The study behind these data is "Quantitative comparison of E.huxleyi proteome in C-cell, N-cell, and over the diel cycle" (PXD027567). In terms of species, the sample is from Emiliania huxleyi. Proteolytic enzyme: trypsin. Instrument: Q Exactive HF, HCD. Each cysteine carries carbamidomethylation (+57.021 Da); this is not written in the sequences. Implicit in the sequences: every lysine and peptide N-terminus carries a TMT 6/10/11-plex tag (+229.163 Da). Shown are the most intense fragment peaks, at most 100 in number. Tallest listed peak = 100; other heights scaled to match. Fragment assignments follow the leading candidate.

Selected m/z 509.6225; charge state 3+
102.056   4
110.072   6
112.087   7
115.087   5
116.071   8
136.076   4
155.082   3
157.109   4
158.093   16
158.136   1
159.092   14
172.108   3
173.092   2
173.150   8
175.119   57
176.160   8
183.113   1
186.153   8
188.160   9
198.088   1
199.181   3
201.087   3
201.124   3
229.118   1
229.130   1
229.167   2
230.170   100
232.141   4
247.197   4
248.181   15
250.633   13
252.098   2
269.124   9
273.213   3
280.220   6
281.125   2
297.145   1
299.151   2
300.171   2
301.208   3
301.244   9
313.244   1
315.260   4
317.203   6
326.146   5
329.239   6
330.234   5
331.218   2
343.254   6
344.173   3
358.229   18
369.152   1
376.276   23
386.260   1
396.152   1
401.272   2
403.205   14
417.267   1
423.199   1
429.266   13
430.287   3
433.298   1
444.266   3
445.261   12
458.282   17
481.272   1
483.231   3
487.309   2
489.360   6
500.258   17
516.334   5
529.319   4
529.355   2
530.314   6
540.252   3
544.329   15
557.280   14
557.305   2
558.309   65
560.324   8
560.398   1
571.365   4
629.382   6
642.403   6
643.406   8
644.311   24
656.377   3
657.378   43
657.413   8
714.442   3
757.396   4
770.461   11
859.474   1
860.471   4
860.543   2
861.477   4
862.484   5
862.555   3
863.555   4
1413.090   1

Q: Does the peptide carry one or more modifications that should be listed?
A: No.

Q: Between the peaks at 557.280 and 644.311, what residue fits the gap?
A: The spacing comes out at 87.031. That corresponds to serine (S), residue mass 87.032.

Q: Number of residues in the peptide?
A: 13 residues long.

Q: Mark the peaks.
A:
ion	m/z
immonium E	102.06
immonium R-NH3	112.09
int GP	155.08
y1-H2O+	157.11
y1-NH3+	158.09
int AE-CO	173.09
y1+	175.12
int IS-H2O	183.11
int AE	201.09
int IS	201.12
int EV	229.12
tag ion	230.17
y2+	232.14
y5++	250.63
int PGN	269.12
int GPGN	326.15
a1+	330.23
b1+	358.23
a2+	401.27
y4+	403.21
b2+	429.27
y5-NH3+	483.23
y5+	500.26
a3+	530.31
y6-NH3+	540.25
y6+	557.28
b3+	558.31
a4+	629.38
y7+	644.31
b4+	657.38
y8+	757.40
b5+	770.46

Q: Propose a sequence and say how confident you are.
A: QAEVIISGPGNGR (99%)

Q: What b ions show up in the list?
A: b1, b2, b3, b4 and b5.